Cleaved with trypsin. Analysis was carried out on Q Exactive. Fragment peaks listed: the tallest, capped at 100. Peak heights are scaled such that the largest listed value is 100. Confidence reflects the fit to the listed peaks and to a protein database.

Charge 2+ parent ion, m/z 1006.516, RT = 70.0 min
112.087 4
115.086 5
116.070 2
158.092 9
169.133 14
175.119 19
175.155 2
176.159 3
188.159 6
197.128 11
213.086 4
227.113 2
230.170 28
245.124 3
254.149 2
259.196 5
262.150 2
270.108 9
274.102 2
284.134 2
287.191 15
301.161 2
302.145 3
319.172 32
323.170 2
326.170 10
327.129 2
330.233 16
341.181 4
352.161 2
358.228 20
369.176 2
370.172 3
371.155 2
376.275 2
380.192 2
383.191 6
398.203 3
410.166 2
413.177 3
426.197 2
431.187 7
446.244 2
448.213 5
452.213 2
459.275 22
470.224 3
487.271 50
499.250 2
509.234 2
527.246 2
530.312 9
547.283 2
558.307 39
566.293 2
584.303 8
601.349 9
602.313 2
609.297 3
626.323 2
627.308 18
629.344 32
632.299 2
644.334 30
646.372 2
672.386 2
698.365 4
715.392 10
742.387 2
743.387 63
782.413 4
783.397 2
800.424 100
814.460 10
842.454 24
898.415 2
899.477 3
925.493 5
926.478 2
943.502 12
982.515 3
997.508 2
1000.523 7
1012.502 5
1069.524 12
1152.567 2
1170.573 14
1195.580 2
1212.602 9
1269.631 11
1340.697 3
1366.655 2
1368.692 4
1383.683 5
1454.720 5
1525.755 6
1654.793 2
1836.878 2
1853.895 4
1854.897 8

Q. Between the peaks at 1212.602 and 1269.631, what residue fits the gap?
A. The separation is 57.029, consistent with glycine (G) at residue mass 57.021.

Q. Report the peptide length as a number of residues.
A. 19 residues long.

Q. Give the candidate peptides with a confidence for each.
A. (+229.16)-GAEAANVTGPDGVPVEGSR
Match probability: 99%

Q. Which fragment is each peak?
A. 175.119 y1+ | 262.150 y2+ | 319.172 y3+ | 448.213 y4+ | 547.283 y5+ | 644.334 y6+ | 800.424 y8+ | 1012.502 y10+ | 1069.524 y11+ | 1170.573 y12+ | 1383.683 y14+ | 1454.720 y15+ | 1525.755 y16+ | 1654.793 y17+ | 287.191 b1+ | 358.228 b2+ | 487.271 b3+ | 558.307 b4+ | 629.344 b5+ | 743.387 b6+ | 842.454 b7+ | 943.502 b8+ | 1000.523 b9+ | 1212.602 b11+ | 1269.631 b12+ | 1368.692 b13+ | 158.092 y1-NH3+ | 245.124 y2-NH3+ | 301.161 y3-H2O+ | 302.145 y3-NH3+ | 431.187 y4-NH3+ | 626.323 y6-H2O+ | 627.308 y6-NH3+ | 782.413 y8-H2O+ | 783.397 y8-NH3+ | 898.415 y9-NH3+ | 1152.567 y12-H2O+ | 1366.655 y14-NH3+ | 925.493 b8-H2O+ | 926.478 b8-NH3+ | 982.515 b9-H2O+ | 1195.580 b11-NH3+ | 259.196 a1+ | 330.233 a2+ | 459.275 a3+ | 530.312 a4+ | 601.349 a5+ | 715.392 a6+ | 814.460 a7+ | 1340.697 a13+ | 997.508 p-H2O++ | 169.133 internal VP-CO | 197.128 internal VP | 213.086 internal PD | 254.149 internal GVP | 270.108 internal GPD | 274.102 internal EGS | 326.170 internal PVE | 327.129 internal GPDG | 369.176 internal PDGV | 371.155 internal TGPD | 383.191 internal PVEG | 470.224 internal PVEGS | 112.087 immonium R-NH3 | 230.170 whole tag